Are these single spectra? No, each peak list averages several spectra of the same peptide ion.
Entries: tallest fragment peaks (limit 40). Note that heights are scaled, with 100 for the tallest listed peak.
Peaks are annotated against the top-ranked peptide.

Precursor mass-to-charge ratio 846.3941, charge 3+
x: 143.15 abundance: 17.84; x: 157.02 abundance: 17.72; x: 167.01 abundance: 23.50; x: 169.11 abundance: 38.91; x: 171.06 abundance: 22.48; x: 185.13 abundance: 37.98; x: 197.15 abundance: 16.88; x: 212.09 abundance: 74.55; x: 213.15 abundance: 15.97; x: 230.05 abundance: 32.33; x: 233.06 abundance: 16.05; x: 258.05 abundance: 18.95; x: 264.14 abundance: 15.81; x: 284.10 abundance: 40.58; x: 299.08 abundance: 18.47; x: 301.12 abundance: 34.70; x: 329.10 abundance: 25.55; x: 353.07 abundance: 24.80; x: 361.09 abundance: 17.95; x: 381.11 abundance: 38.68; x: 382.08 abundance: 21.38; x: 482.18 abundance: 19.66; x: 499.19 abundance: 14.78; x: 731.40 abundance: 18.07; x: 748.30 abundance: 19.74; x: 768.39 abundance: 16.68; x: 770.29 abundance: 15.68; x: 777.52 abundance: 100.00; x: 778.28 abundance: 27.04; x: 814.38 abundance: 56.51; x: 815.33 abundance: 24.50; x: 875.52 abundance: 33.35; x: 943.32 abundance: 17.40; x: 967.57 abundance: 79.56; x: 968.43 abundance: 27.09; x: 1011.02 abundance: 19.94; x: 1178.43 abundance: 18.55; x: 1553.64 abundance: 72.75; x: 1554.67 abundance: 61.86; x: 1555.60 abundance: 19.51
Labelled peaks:
482.18  y4
748.30  y6 +HE
1178.43  y10
1553.64  y13 +PYD
777.52  y13^2
875.52  y15^2 +PV
967.57  y17^2 +PS
1011.02  y18^2 +S
230.05  b3 +ASA
329.10  b4 +V
768.39  y13-H2O^2
212.09  b3-H2O
499.19  b6-H2O
301.12  y3-H2O or a4
770.29  b9-H2O or y21^3
1554.67  y13 isotope
Possible sequences:
- ASAVSTSPSPVPYDTDDVHEYATK - 0.90
Mods: none; Formula: C110H165N27O42; Share of listed intensity explained: 52%; Cleavages seen: 9 of 23

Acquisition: Biological source: Zea mays. Fragmentation used: HCD. Expect fragment mass errors of up to 0.5 m/z.